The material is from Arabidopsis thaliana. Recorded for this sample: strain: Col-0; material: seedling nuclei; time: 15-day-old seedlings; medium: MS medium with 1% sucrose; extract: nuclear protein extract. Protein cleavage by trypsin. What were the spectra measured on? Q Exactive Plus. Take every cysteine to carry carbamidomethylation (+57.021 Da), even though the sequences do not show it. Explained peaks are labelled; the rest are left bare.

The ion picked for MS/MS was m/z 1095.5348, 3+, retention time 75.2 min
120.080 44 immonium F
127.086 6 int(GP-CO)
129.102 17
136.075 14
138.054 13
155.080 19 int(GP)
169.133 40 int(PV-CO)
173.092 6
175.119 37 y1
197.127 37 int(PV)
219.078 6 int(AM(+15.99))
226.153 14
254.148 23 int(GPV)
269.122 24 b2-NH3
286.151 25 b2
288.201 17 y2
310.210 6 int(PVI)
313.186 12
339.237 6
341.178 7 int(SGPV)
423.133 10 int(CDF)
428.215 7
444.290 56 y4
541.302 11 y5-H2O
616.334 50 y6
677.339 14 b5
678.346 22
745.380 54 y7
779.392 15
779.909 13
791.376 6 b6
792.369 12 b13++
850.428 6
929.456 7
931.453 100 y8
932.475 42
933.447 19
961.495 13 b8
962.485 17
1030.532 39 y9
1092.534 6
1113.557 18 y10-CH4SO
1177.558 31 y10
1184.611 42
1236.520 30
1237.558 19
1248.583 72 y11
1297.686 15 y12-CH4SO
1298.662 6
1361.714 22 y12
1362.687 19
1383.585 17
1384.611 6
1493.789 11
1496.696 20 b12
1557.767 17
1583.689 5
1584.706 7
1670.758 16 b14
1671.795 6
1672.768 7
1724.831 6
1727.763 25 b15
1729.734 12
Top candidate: ERPFFNGLCDFLSSGPVIAM(+15.99)VWEGDGVIR
Estimated probability: 99%
Modified residues: oxidation on M20
Chemical formula: C148H222N38O43S2
Calculated mass: 3283.5794 Da
Mass error: +1.0 ppm
Backbone bonds with an ion: 18 of 28
Measured neutral mass: 3283.583 Da